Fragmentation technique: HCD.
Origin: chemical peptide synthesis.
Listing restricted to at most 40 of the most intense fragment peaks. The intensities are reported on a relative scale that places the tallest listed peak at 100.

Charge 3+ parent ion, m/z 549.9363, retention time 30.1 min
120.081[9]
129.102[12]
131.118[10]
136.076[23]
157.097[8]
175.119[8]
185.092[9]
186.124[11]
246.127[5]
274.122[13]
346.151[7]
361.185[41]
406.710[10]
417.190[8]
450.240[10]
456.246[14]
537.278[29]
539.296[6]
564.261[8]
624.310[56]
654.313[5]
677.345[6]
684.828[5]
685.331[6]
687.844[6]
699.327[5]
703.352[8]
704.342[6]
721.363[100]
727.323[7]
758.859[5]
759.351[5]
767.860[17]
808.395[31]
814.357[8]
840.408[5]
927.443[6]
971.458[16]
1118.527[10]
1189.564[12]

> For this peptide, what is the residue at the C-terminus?
Arginine, R.

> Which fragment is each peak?
y1 +R (175.119), y4 +SFQ (537.278), y5 +S (624.310), y6 +P (721.363), y6^2 (361.185), y7 +S (808.395), y8 +Y (971.458), y9 +F (1118.527), y10 +A (1189.564), y12^2 +GK (687.844), y13^2 +C[Carbamidomethyl] (767.860), b2 +IC[Carbamidomethyl] (274.122), b6 (677.345), b7 +Y (840.408), b8 +S (927.443), y6-18 (703.352), y6-17 (704.342), y13-18^2 (758.859), y13-17^2 (759.351), a2 (246.127), int. SP-28 (157.097), int. SP (185.092), int. GK (186.124), int. C[Carbamidomethyl]GKA (417.190), F immonium (120.081), Y immonium (136.076)

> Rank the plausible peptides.
IC[Carbamidomethyl]GKAFYSPSSFQR
Confidence: 0.99

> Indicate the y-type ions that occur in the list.
y1, y4, y5, y6, y7, y8, y9, y10, y12 and y13.

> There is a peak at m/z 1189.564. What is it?
The peak at m/z 1189.564 belongs to y10, i.e. the last 10 residues (AFYSPSSFQR), charge 1+.

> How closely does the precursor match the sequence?
That is an error of -0.3 ppm, since the calculated m/z is 549.9364.

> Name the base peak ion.
The annotation at m/z 721.363 is y6, which stands for the last 6 residues (PSSFQR), charge 1+.